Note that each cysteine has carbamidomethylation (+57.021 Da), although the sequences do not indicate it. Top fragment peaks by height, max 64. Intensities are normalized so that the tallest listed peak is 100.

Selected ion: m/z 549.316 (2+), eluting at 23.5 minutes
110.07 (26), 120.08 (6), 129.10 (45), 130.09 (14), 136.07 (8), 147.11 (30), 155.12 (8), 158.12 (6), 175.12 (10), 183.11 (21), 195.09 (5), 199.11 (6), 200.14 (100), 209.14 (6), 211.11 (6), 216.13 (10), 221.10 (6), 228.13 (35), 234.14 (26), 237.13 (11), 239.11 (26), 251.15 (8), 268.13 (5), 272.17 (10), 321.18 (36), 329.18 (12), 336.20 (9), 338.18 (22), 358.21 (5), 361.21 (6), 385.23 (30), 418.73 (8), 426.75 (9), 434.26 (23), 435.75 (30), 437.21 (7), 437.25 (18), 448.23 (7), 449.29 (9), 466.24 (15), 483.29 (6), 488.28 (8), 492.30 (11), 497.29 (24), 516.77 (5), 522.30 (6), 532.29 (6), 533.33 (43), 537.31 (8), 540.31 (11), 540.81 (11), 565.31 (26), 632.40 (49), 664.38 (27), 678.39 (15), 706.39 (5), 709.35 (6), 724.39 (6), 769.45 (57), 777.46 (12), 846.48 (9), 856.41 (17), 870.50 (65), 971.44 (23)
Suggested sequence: NLTHVVISSK
Probability: 0.99
PTMs: none | Monoisotopic mass: 1096.6241 Da | Share of listed intensity explained: 79% | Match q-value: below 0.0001 | Species: Flavobacterium johnsoniae | Order not fixed by the main ion series: none
Ions assigned: {"a_2": 200.14, "y_8": 870.50, "y_7": 769.45, "y_6": 632.40, "y_1-H2O": 129.10, "y_5": 533.33, "y_3": 321.18, "b_2": 228.13, "y_1": 147.11, "y_8²⁺": 435.75, "y_7²⁺": 385.23, "b_6": 664.38, "Imm-H": 110.07, "b_5": 565.31, "y_2": 234.14, "internal TH": 239.11, "y_4": 434.26, "internal THV": 338.18, "internal THVV": 437.25, "b_4": 466.24, "y_1-NH3": 130.09, "b_7": 777.46, "b_3": 329.18, "y_9²⁺": 492.30, "p-H2O²⁺": 540.31, "p-NH3²⁺": 540.81, "internal HV": 237.13, "y_2-H2O": 216.13, "y_8-H2O²⁺": 426.75, "internal HVV": 336.20, "internal HVVI": 449.29, "b_8-H2O": 846.48, "a_5": 537.31, "b_4-H2O": 448.23, "internal HV-CO": 209.14, "y_9-H2O²⁺": 483.29, "b_2-NH3": 211.11, "internal TH-H2O": 221.10}

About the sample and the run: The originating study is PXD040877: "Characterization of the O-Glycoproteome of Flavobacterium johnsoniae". The sample was sourced from Flavobacterium johnsoniae UW101. Experimental condition: strain: UW101; material: soluble fraction; extract: SDS-PAGE gel bands, trypsin digest. Digestion of the proteins employed trypsin. Spectra were acquired on Orbitrap Fusion Lumos.